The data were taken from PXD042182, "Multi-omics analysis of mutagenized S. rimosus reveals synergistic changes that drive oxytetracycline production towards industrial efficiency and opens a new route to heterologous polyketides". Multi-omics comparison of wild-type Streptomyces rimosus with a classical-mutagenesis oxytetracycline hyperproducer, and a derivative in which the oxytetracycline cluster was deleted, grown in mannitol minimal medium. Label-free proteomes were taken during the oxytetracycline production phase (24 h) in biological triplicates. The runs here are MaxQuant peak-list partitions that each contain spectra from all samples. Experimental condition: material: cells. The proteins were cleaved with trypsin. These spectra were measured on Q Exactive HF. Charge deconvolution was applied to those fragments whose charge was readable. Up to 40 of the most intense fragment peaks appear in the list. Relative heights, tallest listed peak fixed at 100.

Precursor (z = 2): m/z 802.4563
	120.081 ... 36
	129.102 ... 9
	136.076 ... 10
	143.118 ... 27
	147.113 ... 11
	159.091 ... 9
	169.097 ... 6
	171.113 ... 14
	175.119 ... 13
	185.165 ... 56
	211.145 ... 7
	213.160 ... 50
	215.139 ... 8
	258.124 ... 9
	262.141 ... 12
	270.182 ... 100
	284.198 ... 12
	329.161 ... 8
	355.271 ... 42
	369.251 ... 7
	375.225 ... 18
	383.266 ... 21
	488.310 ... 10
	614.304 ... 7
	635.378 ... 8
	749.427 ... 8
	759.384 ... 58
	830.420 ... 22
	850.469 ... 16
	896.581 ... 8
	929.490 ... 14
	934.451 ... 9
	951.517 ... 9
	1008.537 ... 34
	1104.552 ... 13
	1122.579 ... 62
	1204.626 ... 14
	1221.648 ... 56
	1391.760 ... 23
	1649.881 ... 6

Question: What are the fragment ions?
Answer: {"147.113": "y1", "262.141": "y2", "375.225": "y3", "488.310": "y4", "635.378": "y5", "749.427": "y6", "850.469": "y7", "951.517": "y8", "1008.537": "y9", "1122.579": "y10", "1221.648": "y11", "1391.760": "y13", "213.160": "b2", "270.182": "b3", "383.266": "b4", "129.102": "y1-H2O", "1204.626": "y11-NH3", "185.165": "a2", "355.271": "a4", "143.118": "internal LG-CO", "171.113": "internal LG", "284.198": "internal LGI", "120.081": "Imm-F"}

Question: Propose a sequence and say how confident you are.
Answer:
* VLGIVNGTTNFILDK (prob. 99%)